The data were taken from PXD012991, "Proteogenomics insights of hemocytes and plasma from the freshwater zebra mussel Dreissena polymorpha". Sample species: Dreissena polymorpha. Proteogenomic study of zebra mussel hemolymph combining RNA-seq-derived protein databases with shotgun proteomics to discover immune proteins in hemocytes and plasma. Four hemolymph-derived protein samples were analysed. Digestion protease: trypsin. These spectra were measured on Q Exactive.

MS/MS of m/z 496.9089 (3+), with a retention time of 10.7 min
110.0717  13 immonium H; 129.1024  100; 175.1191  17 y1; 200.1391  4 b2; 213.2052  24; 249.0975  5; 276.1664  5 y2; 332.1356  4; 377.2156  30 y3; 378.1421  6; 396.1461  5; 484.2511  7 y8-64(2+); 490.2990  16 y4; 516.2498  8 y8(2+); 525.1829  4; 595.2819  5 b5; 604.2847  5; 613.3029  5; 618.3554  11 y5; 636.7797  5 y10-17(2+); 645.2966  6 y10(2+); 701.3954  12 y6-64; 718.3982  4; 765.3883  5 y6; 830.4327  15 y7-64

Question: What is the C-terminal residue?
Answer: That is arginine (R).

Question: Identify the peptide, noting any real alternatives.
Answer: AKEEHEM(ox)QITTR
Chance of being right: 0.99

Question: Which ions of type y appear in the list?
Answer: y1, y2, y3, y4, y5, y6, y8 and y10.

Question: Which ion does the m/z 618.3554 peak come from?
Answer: The annotation at m/z 618.3554 is y5, which stands for the last 5 residues (QITTR), charge 1+.

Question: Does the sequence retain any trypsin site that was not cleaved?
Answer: The peptide has 1, after K2.